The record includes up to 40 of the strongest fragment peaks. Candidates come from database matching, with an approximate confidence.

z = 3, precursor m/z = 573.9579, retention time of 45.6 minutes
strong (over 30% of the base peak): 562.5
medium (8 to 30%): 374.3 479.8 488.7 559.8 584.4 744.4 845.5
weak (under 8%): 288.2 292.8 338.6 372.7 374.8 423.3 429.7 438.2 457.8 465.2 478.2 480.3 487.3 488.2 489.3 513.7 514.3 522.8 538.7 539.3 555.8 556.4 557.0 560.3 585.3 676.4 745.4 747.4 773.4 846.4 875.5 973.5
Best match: [TMTpro]-C[Carbamidomethyl]PNAQTC[Carbamidomethyl]PAQLR, probability 99%
Mods: a TMTpro tag on the N-terminus, carbamidomethylation on C1 and carbamidomethylation on C7 | Formula: C64[13C]7H119N21[15N]2O22S2 | Calculated monoisotopic mass: 1718.8517 Da | Error: +0.1 ppm | Share of listed intensity explained: 80% | Backbone bonds with an ion: 9 of 11 | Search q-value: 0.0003 | Protein: DNA ligase (ligA, A0A291QFV7) | Residues: 434-445 | Species: Streptomyces formicae | Order taken from the database: P8-Q10
Explained peaks: 288.2 [y2+], 292.8 [y5++], 372.7 [y6++], 374.3 [b4++], 423.3 [y7++], 465.2 [b1+], 479.8 [b6-H2O++], 488.7 [b6++], 522.8 [y9++], 559.8 [b7-H2O++], 562.5 [b2+], 584.4 [y5+], 585.3 [y5+ 13C], 676.4 [b3+], 744.4 [y6+], 745.4 [y6+ 13C], 747.4 [b4+], 773.4 [b11++], 845.5 [y7+], 846.4 [y7+ 13C], 875.5 [b5+], 973.5 [y8+]

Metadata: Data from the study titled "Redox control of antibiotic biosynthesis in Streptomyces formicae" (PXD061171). Sample from Streptomyces formicae. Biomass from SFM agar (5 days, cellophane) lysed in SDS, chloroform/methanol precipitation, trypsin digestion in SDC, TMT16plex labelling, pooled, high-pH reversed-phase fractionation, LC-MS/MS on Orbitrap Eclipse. Recorded for this sample: material: whole-cell biomass; medium: SFM agar; time: 5 days growth. Protein digestion was performed with trypsin. MS/MS on Orbitrap Eclipse, fragmentation by CID. Fragment m/z values are accurate only to about 0.5.